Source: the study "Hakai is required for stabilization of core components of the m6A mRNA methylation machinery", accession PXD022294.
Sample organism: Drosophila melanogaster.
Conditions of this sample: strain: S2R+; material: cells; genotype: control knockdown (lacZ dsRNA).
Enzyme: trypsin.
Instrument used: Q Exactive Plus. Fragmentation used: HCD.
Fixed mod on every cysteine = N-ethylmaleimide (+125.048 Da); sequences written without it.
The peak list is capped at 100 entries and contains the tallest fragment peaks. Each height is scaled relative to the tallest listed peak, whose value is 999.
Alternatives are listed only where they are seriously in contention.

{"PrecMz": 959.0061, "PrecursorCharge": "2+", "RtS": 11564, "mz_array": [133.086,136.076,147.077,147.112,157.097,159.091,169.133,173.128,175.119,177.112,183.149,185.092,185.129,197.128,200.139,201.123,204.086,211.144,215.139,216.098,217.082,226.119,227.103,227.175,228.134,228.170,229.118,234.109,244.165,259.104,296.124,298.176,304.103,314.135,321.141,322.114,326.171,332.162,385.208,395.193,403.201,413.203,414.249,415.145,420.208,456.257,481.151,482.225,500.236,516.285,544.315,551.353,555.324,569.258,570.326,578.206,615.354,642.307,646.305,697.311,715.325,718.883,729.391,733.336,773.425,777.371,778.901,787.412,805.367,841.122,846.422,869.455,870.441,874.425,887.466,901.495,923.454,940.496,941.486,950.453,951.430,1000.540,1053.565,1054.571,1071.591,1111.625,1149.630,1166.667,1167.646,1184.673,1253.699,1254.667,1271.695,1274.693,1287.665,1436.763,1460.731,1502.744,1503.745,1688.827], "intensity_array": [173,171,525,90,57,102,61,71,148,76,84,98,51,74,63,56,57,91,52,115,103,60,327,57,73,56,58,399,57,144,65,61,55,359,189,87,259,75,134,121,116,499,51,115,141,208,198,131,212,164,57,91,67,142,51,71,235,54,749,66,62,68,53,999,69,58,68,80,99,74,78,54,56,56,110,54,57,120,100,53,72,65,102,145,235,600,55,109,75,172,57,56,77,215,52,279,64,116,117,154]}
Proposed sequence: ALAM(+15.99)LVNGTALISPEVSSQ
Estimated probability: 99%
Elemental formula: C82H141N21O29S; Precursor mass error: +2.7 ppm; Intensity explained: 57%; Bond coverage: 13 of 18
Identified fragments: 147.077 -> y1 | 157.097 -> int SP-28 | 173.128 -> int IS-28 | 185.092 -> int SP | 185.129 -> b2 | 201.123 -> int IS | 216.098 -> y2-18 | 217.082 -> y2-17 | 227.103 -> int PE | 227.175 -> int LI | 228.170 -> a3 | 229.118 -> int EV | 234.109 -> y2 | 296.124 -> int SPE-18 | 298.176 -> int ISP | 314.135 -> int SPE | 321.141 -> y3 | 326.171 -> int PEV | 332.162 -> int LAM(+15.99) | 403.201 -> b4 | 413.203 -> int SPEV | 420.208 -> y4 | 500.236 -> int PEVSS | 516.285 -> b5 | 551.353 -> b6-64 | 615.354 -> b6 | 646.305 -> y6 | 715.325 -> y7-18 | 729.391 -> b7 | 733.336 -> y7 | 846.422 -> y8 | 869.455 -> b9-18 | 870.441 -> b9-17 | 887.466 -> b9 | 940.496 -> b10-18 | 941.486 -> b10-17 | 1054.571 -> b11-17 | 1071.591 -> b11 | 1166.667 -> b12-18 | 1167.646 -> b12-17 | 1184.673 -> b12 | 1253.699 -> b13-18 | 1254.667 -> b13-17 | 1271.695 -> b13